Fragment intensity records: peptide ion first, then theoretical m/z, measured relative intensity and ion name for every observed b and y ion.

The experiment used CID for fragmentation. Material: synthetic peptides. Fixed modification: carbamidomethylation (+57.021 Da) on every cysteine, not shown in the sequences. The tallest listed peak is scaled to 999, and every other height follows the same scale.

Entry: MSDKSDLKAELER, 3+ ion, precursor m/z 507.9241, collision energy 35
152.5844 | 1 = y2++
175.1190 | 26 = y1
209.1264 | 2 = y3++
219.0798 | 12 = b2
275.1205 | 4 = b5++
304.1616 | 20 = y2
309.1663 | 8 = y5++
332.6340 | 6 = b6++
334.1067 | 12 = b3
373.2138 | 41 = y6++
389.1760 | 5 = b7++
417.2456 | 51 = y3
429.7558 | 999 = y7++
453.2235 | 29 = b8++
462.2017 | 25 = b4
487.2693 | 30 = y8++
488.7420 | 65 = b9++
530.7853 | 47 = y9++
546.2882 | 81 = y4
549.2337 | 8 = b5
553.2634 | 20 = b10++
594.8328 | 48 = y10++
609.8054 | 9 = b11++
617.3253 | 347 = y5
652.3463 | 103 = y11++
664.2607 | 467 = b6
674.3267 | 34 = b12++
695.8622 | 270 = y12++
745.4203 | 11 = y6
777.3447 | 62 = b7
858.5043 | 4 = y7
905.4397 | 16 = b8
973.5313 | 2 = y8
976.4768 | 1 = b9
1060.5634 | 4 = y9
1188.6583 | 1 = y10
1218.6035 | 1 = b11

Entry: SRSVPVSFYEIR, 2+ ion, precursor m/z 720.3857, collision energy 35
244.1404 | 59 = b2
288.2030 | 568 = y2
313.6847 | 8 = b6++
331.1725 | 53 = b3
357.2007 | 3 = b7++
407.7083 | 3 = y6++
417.2456 | 13 = y3
430.2408 | 78 = b4
457.2425 | 1 = y7++
505.7689 | 16 = y8++
512.2665 | 13 = b9++
527.2936 | 19 = b5
555.3031 | 7 = y9++
576.7878 | 10 = b10++
580.3090 | 37 = y4
626.3621 | 70 = b6
633.3299 | 4 = b11++
676.8697 | 31 = y11++
713.3940 | 35 = b7
727.3774 | 27 = y5
814.4094 | 117 = y6
860.4625 | 116 = b8
913.4778 | 31 = y7
1010.5306 | 619 = y8
1023.5258 | 81 = b9
1109.5990 | 115 = y9
1152.5684 | 999 = b10
1196.6310 | 265 = y10
1265.6525 | 131 = b11

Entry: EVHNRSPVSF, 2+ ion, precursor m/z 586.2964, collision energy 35
166.0863 | 9 = y1
229.1183 | 8 = b2
253.1183 | 195 = y2
352.1867 | 5 = y3
362.1803 | 5 = b6++
366.1772 | 88 = b3
410.7067 | 102 = b7++
449.2395 | 143 = y4
460.2408 | 695 = b8++
472.2408 | 999 = y8++
480.2201 | 30 = b4
503.7569 | 616 = b9++
521.7751 | 146 = y9++
536.2715 | 99 = y5
636.3212 | 105 = b5
692.3726 | 65 = y6
723.3533 | 135 = b6
806.4155 | 223 = y7
820.4060 | 4 = b7
919.4744 | 167 = b8
943.4744 | 58 = y8
1006.5065 | 20 = b9

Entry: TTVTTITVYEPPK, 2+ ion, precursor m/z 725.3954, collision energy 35
244.1656 | 117 = y2
302.1711 | 9 = b3
341.2183 | 999 = y3
366.7000 | 29 = y6++
403.2187 | 72 = b4
417.2238 | 25 = y7++
470.2609 | 420 = y4
473.7658 | 58 = y8++
504.2664 | 181 = b5
524.2897 | 21 = y9++
574.8135 | 69 = y10++
617.3505 | 300 = b6
624.3477 | 221 = y11++
633.3243 | 590 = y5
718.3981 | 80 = b7
732.3926 | 98 = y6
817.4666 | 159 = b8
833.4404 | 813 = y7
946.5244 | 511 = y8
980.5299 | 177 = b9
1047.5721 | 408 = y9
1109.5725 | 512 = b10
1148.6198 | 390 = y10
1206.6252 | 47 = b11
1247.6882 | 260 = y11
1303.6780 | 59 = b12